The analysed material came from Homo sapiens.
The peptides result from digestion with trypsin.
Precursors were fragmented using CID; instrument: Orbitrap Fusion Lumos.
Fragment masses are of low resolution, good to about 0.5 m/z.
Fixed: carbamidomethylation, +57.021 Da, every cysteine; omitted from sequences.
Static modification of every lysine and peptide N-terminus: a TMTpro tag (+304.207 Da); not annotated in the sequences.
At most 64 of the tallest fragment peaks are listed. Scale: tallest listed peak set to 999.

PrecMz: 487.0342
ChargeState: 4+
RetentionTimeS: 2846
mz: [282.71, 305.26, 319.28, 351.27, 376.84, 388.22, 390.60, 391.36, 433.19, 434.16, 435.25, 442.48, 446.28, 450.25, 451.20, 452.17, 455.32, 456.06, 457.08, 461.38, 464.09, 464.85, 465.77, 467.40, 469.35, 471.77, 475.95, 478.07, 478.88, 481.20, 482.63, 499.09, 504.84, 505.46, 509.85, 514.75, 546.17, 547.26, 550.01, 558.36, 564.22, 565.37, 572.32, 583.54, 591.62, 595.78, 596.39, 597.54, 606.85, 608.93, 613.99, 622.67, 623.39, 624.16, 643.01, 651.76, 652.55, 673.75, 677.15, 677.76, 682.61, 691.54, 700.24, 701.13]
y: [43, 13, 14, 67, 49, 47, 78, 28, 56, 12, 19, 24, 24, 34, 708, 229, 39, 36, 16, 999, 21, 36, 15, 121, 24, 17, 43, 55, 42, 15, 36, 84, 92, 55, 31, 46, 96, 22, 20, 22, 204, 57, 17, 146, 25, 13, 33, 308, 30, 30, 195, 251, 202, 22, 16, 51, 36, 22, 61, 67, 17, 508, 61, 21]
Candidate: QLPHFTSEHIK
Probability: 0.99
Molecular formula: C77[13C]14H143N19[15N]4O23; Monoisotopic mass: 1944.1078 Da; Error: -0.1 ppm; Organism: Homo sapiens; Measured neutral mass: 1944.108 Da; Stretches of unproven order: P3-H4, F5-E8
Peak assignments:
m/z 461.38: b9+++
m/z 451.20: y1
m/z 691.54: b9++
m/z 622.67: b8++
m/z 452.17: y1 isotope
m/z 564.22: y2
m/z 613.99: b8-H2O++
m/z 583.54: y7++
m/z 467.40: y9+++
m/z 546.17: b2
m/z 504.84: y10+++
m/z 499.09: b10+++ or y10-H2O+++
m/z 565.37: y2 isotope